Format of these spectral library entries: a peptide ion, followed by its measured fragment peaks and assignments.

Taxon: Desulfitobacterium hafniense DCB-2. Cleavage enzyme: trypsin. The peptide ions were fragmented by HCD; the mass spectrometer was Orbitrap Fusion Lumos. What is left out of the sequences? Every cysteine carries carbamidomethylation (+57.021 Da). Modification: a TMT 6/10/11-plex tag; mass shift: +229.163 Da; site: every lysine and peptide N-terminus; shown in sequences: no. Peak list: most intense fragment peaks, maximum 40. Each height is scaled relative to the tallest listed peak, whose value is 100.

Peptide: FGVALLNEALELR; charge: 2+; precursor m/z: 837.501
```
m=120.082 i=8 (immonium F)
m=158.094 i=9 (y1-NH3)
m=175.120 i=25 (y1)
m=178.253 i=100
m=228.136 i=8 (LN internal)
m=229.168 i=6
m=230.172 i=61 (cleaved tag)
m=230.179 i=6
m=271.178 i=14 (y2-NH3)
m=288.205 i=39 (y2)
m=315.132 i=9 (NEA internal)
m=330.184 i=6
m=349.247 i=16 (a1)
m=376.279 i=11
m=377.241 i=17 (b1)
m=430.317 i=6
m=434.264 i=24 (b2)
m=468.951 i=5
m=505.339 i=9 (a3)
m=530.336 i=8 (y4)
m=533.333 i=16 (b3)
m=601.371 i=24 (y5)
m=604.370 i=39 (b4)
m=717.455 i=33 (b5)
m=746.390 i=7
m=830.540 i=27 (b6)
m=844.458 i=9 (y7)
m=935.549 i=5
m=944.582 i=11 (b7)
m=1070.625 i=11 (y9)
m=1073.626 i=20 (b8)
m=1141.665 i=26 (y10)
m=1144.661 i=11 (b9)
m=1297.755 i=33 (y12)
m=1423.642 i=6
m=1444.825 i=17
m=1515.863 i=25
m=1516.862 i=29
m=1561.178 i=6
m=1605.821 i=5
```
Confidence in the match: 99%

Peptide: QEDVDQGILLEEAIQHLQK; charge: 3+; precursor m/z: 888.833
```
m=110.072 i=18 (immonium H)
m=178.254 i=14
m=199.182 i=9 (IL-CO internal)
m=221.105 i=7
m=223.157 i=7 (HL-CO internal)
m=227.177 i=8 (IL internal)
m=230.172 i=35 (cleaved tag)
m=243.136 i=10 (LE internal)
m=244.095 i=5 (DQ internal)
m=249.100 i=11
m=251.152 i=8 (HL internal)
m=330.236 i=5 (a1)
m=358.232 i=10 (b1)
m=372.179 i=5 (LEE internal)
m=376.279 i=28 (y1)
m=379.212 i=8 (IQH internal)
m=486.328 i=6 (y2-H2O)
m=487.275 i=8 (b2)
m=487.312 i=8 (y2-NH3)
m=501.245 i=24
m=504.339 i=44 (y2)
m=557.787 i=7
m=602.303 i=47 (b3)
m=617.424 i=45 (y3)
m=701.372 i=23 (b4)
m=754.483 i=28 (y4)
m=816.400 i=45 (b5)
m=865.519 i=12 (y5-NH3)
m=882.543 i=11 (y5)
m=916.466 i=5 (a6)
m=944.459 i=19 (b6)
m=984.461 i=6 (b7-NH3)
m=995.627 i=5 (y6)
m=1001.481 i=100 (b7)
m=1067.668 i=5
m=1086.571 i=11 (a8)
m=1114.567 i=40 (b8)
m=1227.650 i=15 (b9)
m=1228.654 i=22 (b9 isotope)
m=1341.738 i=6
```
Confidence in the match: 99%

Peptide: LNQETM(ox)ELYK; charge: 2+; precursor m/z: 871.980
```
m=110.072 i=22
m=136.077 i=13 (immonium Y)
m=186.154 i=6
m=188.161 i=11
m=230.172 i=100 (cleaved tag)
m=253.095 i=8
m=315.262 i=21 (a1)
m=343.257 i=20 (b1)
m=376.278 i=29 (y1)
m=402.258 i=9
m=429.306 i=6 (a2)
m=457.301 i=24 (b2)
m=474.328 i=6
m=501.327 i=11
m=539.343 i=24 (y2)
m=557.365 i=15 (a3)
m=585.360 i=22 (b3)
m=628.402 i=21
m=652.427 i=15 (y3)
m=686.408 i=12 (a4)
m=714.403 i=23 (b4)
m=779.419 i=9
m=781.471 i=9 (y4)
m=787.455 i=8 (a5)
m=796.962 i=8
m=815.451 i=14 (b5)
m=838.492 i=31
m=839.980 i=28 (parent-CH4SO 2+)
m=864.509 i=10 (y5-CH4SO)
m=898.489 i=8 (b6-CH4SO)
m=905.463 i=6
m=923.472 i=9
m=965.556 i=11 (y6-CH4SO)
m=999.537 i=9
m=1027.532 i=25 (b7-CH4SO)
m=1140.616 i=12 (b8-CH4SO)
m=1336.701 i=5 (y9-CH4SO)
m=1520.824 i=7
m=1521.821 i=8
m=1524.833 i=5
```
Confidence in the match: 99%